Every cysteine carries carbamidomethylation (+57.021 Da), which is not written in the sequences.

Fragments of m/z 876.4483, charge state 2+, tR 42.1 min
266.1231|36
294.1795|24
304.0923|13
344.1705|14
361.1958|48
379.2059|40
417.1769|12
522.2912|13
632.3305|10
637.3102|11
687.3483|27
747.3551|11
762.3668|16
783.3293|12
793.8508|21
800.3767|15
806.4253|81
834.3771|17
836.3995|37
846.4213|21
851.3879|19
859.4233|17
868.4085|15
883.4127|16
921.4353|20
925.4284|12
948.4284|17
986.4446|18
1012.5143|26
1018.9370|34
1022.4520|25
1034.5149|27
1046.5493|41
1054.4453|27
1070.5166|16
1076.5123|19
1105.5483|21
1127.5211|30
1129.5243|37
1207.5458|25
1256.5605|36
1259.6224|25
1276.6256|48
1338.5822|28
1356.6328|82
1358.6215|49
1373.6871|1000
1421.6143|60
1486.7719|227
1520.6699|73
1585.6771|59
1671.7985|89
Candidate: HQIPGNALDNWAFLR (0.90)
Elemental formula: C80H118N24O21; Monoisotopic mass: 1750.8903 Da; Mass error: -4.7 ppm; Backbone bonds with an ion: 4 of 14; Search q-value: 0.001; Precursor neutral mass: 1750.882 Da
Fragment ions:
m/z 1373.6871: y12
m/z 1486.7719: y13
m/z 806.4253: y6
m/z 361.1958: b3-H2O
m/z 1276.6256: y11
m/z 379.2059: b3
m/z 266.1231: b2
m/z 687.3483: y12^2

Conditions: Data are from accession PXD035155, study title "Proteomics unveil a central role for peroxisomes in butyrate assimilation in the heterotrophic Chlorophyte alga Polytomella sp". The sample was prepared from Polytomella sp. SAG 198.80. Sample details: strain: SAG 198.80; material: cells; medium: HAP medium with acetate (1 gC/L); time: exponential growth phase. Proteins were digested with trypsin. Mass spectrometer: Q Exactive HF.